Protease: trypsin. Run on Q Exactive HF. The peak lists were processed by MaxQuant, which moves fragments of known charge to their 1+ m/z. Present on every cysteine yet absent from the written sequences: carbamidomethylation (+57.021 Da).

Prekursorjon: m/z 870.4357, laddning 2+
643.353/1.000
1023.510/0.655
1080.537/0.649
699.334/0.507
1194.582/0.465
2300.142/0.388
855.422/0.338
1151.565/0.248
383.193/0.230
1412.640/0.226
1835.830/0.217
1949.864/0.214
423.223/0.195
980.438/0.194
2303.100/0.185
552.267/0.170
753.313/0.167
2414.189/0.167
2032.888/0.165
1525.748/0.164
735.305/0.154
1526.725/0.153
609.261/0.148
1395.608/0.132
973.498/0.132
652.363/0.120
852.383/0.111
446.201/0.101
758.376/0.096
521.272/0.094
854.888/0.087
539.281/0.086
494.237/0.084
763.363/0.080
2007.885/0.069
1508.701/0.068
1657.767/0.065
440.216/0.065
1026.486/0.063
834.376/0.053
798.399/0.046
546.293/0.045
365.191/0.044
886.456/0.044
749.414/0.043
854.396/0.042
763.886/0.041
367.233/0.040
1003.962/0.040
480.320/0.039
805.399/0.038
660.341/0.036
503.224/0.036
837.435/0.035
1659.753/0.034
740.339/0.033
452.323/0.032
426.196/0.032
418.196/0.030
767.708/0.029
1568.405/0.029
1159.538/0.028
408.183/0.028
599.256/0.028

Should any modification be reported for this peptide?
Yes, list dioxidation on W4.

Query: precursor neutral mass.
First m/z − 1.00728, then × 2: 1738.857 Da.

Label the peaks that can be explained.
y3+: 423.223
y4+: 552.267
y5+: 699.334
y6+: 798.399
y7+: 855.422
y9+: 1023.510
y10+: 1080.537
y11+: 1194.582
y12+: 1412.640
y13+: 1525.748
y13++: 763.363
b4+: 546.293
b5+: 660.341
y12-NH3+: 1395.608
y13-NH3+: 1508.701
int. LW[Dioxidation]N: 446.201
int. LW[Dioxidation]NG: 503.224

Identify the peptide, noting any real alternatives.
TILW[Dioxidation]NGPAGVFEFEK (highly likely, 90%)

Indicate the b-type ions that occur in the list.
b4 and b5.

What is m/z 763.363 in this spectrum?
At m/z 763.363: y13++, corresponding to the last 13 residues (LWNGPAGVFEFEK), charge 2+.